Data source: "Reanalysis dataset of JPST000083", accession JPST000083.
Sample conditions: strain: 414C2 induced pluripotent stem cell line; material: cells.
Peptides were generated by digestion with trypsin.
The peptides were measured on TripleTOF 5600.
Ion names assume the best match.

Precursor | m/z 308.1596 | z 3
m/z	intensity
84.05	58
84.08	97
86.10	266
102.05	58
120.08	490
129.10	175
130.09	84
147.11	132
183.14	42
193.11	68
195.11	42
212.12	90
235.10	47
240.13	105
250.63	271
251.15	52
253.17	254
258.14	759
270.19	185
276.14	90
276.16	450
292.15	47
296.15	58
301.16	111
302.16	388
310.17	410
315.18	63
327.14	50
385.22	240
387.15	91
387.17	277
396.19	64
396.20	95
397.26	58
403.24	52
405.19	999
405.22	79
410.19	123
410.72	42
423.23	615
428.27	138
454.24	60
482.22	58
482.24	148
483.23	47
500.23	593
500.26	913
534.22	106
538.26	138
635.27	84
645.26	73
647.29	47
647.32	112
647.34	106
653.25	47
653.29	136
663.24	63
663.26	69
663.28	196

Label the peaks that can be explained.
84.05: E-H2O immonium
84.08: K-NH3 immonium
86.10: L/I immonium
102.05: E immonium
120.08: F immonium
129.10: y1-H2O
130.09: y1-NH3
193.11: b3++
212.12: y3++
250.63: b4++
253.17: b2-NH3
258.14: y2-H2O
270.19: b2
276.16: y2
302.16: prec-H2O+++
327.14: y5++
385.22: b3
396.19: y6-H2O++
405.19: y6++
405.22: y3-H2O
423.23: y3
482.24: b4-H2O
483.23: b4-NH3
500.26: b4
538.26: y4
635.27: y5-H2O
647.32: b5
653.29: y5

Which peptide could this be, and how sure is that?
LRDDFEK, probability 99%

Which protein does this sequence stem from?
Thyroid hormone receptor-associated protein 3 (THRAP3, Q9Y2W1), residues 414 to 420.

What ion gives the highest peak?
m/z 405.19 = y6++; the last 6 residues (RDDFEK), charge 2+.

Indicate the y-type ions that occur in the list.
y2, y3, y4, y5 and y6.

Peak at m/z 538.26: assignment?
That's y4 at m/z 538.26, in other words the last 4 residues (DFEK), charge 1+.